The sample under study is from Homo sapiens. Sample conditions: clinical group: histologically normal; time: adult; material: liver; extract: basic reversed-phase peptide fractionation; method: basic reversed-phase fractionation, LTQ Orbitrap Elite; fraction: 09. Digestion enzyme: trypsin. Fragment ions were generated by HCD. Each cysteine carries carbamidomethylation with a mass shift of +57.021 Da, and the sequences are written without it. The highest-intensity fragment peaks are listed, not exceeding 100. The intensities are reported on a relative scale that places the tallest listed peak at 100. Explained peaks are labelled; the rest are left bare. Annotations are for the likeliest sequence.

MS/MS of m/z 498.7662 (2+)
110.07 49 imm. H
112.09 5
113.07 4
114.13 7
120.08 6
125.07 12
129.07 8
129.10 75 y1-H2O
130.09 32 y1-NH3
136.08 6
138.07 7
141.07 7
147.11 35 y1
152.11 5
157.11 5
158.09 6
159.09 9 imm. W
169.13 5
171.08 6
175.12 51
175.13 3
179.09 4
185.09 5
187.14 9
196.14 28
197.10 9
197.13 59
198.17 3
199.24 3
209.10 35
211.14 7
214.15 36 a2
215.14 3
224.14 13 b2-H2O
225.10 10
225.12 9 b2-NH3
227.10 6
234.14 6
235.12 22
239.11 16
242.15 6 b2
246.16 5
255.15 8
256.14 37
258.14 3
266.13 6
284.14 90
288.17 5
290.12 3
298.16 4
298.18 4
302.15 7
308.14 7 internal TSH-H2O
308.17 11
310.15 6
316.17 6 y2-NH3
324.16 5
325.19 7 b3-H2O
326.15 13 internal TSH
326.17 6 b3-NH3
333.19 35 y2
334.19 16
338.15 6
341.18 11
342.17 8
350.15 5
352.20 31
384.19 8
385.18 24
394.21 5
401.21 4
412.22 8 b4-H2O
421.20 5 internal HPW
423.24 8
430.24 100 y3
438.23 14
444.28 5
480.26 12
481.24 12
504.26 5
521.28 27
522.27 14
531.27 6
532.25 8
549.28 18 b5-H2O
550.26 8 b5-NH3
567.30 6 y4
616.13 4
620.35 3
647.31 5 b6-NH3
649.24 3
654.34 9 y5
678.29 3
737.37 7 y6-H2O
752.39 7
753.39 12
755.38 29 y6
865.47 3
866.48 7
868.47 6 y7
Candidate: QLTSHPWK (99%)
Mods: none; Formula: C46H69N13O12; Error: -1.0 ppm; Intensity explained: 39%; Bonds covered: 7 of 7; Source protein: Alkylglycerol monooxygenase (AGMO, Q6ZNB7); Location: 438-445; Observed mass: 995.518 Da; Stretches of unproven order: none